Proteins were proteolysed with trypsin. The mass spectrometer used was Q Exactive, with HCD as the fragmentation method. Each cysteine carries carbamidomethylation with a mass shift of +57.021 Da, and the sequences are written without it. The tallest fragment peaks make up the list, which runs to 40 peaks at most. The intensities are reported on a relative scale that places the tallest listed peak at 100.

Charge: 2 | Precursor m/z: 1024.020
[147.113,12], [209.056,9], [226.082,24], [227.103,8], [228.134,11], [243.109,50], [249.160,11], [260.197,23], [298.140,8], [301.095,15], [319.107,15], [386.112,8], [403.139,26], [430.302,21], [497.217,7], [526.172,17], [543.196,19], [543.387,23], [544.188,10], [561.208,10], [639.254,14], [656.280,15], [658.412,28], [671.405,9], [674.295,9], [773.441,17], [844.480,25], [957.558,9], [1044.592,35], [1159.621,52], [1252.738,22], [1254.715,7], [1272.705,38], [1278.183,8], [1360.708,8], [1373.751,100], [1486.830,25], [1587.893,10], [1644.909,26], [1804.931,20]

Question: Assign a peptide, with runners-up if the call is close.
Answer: NQCGTITLDSLADDLGILK - almost certain

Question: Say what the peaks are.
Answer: 1373.751: y13, 1159.621: y11, 243.109: b2, 1272.705: y12, 1044.592: y10, 658.412: y6, 403.139: b3, 1644.909: y16, 844.480: y8, 1486.830: y14, 226.082: b2-NH3, 543.387: y5, 260.197: y2, 430.302: y4, 1804.931: y17, 543.196: b5-H2O, 773.441: y7, 656.280: b6-H2O, 319.107: internal CGT, 301.095: internal CGT-H2O, 147.113: y1, 561.208: b5, 1587.893: y15, 957.558: y9, 674.295: b6, 386.112: b3-NH3

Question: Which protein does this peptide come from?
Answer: Uncharacterized protein (NEMVEDRAFT_v1g247874, A7SX05), residues 159 to 177.

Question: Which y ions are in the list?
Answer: y1, y2, y4, y5, y6, y7, y8, y9, y10, y11, y12, y13, y14, y15, y16 and y17.

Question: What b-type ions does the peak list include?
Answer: b2, b3, b5 and b6.